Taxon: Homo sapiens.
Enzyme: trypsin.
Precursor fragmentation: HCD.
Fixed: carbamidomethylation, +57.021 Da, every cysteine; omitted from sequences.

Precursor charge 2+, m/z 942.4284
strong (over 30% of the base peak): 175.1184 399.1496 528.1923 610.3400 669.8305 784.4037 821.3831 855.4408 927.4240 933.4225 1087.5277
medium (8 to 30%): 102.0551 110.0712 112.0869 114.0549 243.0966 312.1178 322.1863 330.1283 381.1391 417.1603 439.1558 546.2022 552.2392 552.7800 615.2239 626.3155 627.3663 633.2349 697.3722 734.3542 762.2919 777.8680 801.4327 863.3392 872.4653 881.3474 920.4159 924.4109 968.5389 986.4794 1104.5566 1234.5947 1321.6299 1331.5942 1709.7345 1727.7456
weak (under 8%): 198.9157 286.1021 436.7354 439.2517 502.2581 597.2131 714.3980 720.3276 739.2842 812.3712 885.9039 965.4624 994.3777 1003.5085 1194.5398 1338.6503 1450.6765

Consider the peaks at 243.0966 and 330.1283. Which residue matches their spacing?
gap=87.0317; residue=serine (S); residue mass=87.0320

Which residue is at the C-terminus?
Arginine (R).

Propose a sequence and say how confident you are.
[Acetyl]-AESSESFTMASSPAQRR (99%)

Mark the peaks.
102.0551 -> imm(E), 112.0869 -> imm(R-NH3), 114.0549 -> b1, 175.1184 -> y1, 243.0966 -> b2, 312.1178 -> b3-H2O, 330.1283 -> b3, 399.1496 -> b4-H2O, 417.1603 -> b4, 436.7354 -> y8²⁺, 502.2581 -> y9²⁺, 528.1923 -> b5-H2O, 546.2022 -> b5, 552.7800 -> y10²⁺, 610.3400 -> y5-NH3, 615.2239 -> b6-H2O, 626.3155 -> y11²⁺, 627.3663 -> y5, 633.2349 -> b6, 669.8305 -> y12²⁺, 697.3722 -> y6-NH3, 714.3980 -> y6, 734.3542 -> y13²⁺, 762.2919 -> b7-H2O, 777.8680 -> y14²⁺, 784.4037 -> y7-NH3, 801.4327 -> y7, 812.3712 -> y15-H2O²⁺, 821.3831 -> y15²⁺, 855.4408 -> y8-NH3, 863.3392 -> b8-H2O, 872.4653 -> y8, 881.3474 -> b8, 885.9039 -> y16²⁺, 933.4225 -> precursor-H2O²⁺, 986.4794 -> y9-NH3, 994.3777 -> b9-H2O, 1003.5085 -> y9, 1087.5277 -> y10-NH3, 1104.5566 -> y10, 1234.5947 -> y11-NH3, 1321.6299 -> y12-NH3, 1338.6503 -> y12, 1450.6765 -> y13-NH3, 1709.7345 -> b16

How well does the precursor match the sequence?
By calculation the m/z is 942.4312, which means an error of -3.0 ppm.

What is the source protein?
DNA replication licensing factor MCM2 (MCM2, P49736), residues 2 to 18.

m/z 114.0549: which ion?
m/z 114.0549 is assigned as b1, that is, the first residue (A), charge 1+.